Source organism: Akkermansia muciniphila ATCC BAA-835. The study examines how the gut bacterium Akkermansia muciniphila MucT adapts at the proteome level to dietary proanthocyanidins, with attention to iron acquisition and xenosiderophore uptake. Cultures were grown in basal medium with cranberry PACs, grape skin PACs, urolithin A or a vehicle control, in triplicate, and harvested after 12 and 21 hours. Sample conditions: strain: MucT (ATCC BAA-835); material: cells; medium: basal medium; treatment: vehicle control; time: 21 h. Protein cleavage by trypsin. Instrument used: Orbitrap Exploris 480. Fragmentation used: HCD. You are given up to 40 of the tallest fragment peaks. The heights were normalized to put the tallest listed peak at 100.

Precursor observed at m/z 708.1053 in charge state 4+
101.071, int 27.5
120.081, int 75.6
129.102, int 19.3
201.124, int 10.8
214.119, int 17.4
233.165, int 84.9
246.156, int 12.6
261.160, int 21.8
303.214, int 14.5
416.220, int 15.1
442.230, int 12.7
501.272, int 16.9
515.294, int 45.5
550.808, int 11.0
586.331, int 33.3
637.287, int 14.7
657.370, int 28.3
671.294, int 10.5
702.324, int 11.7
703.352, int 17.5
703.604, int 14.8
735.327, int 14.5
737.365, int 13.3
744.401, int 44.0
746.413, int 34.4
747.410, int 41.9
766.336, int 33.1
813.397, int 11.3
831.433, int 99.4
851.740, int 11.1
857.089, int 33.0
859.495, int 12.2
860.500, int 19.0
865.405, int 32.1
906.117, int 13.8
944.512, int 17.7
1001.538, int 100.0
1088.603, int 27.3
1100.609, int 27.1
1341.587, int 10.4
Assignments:
immonium Q: 101.071
immonium F: 120.081
y1-18: 129.102
internal-IS: 201.124
a2: 233.165
b2: 261.160
y2: 303.214
y8^2: 416.220
y10^2: 501.272
y4: 515.294
y11^2: 550.808
y5: 586.331
y6: 657.370
precursor-18^4: 703.604
y7: 744.401
y8: 831.433
y24^3: 857.089
b15^2: 865.405
y25^3: 906.117
y9: 944.512
y10: 1001.538
y11: 1100.609
Likeliest peptide: LFDNMNDRPLADAQQVGISSAAPDRK - highly likely
PTMs: none
Mass error: +1.6 ppm
Explained intensity: 71%
Cleavages seen: 11 of 25
Organism: Akkermansia muciniphila